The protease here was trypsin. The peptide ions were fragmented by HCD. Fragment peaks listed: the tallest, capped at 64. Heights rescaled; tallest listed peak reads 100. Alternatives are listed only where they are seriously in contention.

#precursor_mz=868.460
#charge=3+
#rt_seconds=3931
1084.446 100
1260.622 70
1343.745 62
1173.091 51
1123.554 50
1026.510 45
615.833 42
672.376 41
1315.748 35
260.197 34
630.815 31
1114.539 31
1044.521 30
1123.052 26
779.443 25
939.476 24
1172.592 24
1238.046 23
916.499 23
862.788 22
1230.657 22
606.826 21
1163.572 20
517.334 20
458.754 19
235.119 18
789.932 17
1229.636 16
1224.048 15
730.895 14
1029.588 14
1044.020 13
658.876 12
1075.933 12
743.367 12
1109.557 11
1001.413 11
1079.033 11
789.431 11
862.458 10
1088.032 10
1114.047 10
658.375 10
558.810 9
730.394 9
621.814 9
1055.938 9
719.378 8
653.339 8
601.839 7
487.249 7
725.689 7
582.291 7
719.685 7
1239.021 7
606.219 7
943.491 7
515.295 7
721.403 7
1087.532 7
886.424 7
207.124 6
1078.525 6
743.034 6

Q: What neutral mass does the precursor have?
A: Neutral mass = 3 × (m/z − 1.00728) = 2602.358 Da.

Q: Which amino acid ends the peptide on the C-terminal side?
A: Lysine, symbol K.

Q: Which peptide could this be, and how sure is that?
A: [-17.0265]-QELGRVIHLSNLPHSGYSDSAVLK, probability 99%

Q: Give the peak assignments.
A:
207.124  int. PH-CO
235.119  int. PH
260.197  y2
458.754  b8^2+
515.295  b9^2+
517.334  y5
558.810  b10^2+
582.291  y11^2+
606.826  b11-H2O^2+
615.833  b11^2+
621.814  y12-H2O^2+
630.815  y12^2+
672.376  b12^2+
779.443  b7
789.431  b14^2+
789.932  b14^2+ isotope
862.458  prec-H2O^3+
862.788  prec-NH3^3+
916.499  b8
939.476  y9
1026.510  y10
1029.588  b9
1044.020  b19^2+
1044.521  b19^2+ isotope
1078.525  b20-H2O^2+
1079.033  b20-H2O^2+ isotope
1087.532  b20^2+
1088.032  b20^2+ isotope
1114.047  b21-H2O^2+
1114.539  b21-NH3^2+
1123.052  b21^2+
1123.554  b21^2+ isotope
1163.572  y11
1172.592  b22^2+
1173.091  b22^2+ isotope
1230.657  b11
1260.622  y12
1315.748  a12
1343.745  b12

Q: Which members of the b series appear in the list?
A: b7, b8, b9, b10, b11, b12, b14, b19, b20, b21 and b22.

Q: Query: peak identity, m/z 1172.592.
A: The ion observed at m/z 1172.592 is b22^2+. It represents the first 22 residues (QELGRVIHLSNLPHSGYSDSAV), charge 2+.

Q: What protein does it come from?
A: Matrin-3 (MATR3, P43243), residues 492 to 515.

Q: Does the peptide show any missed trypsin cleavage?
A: Cleavage did not occur after R5; the total is 1.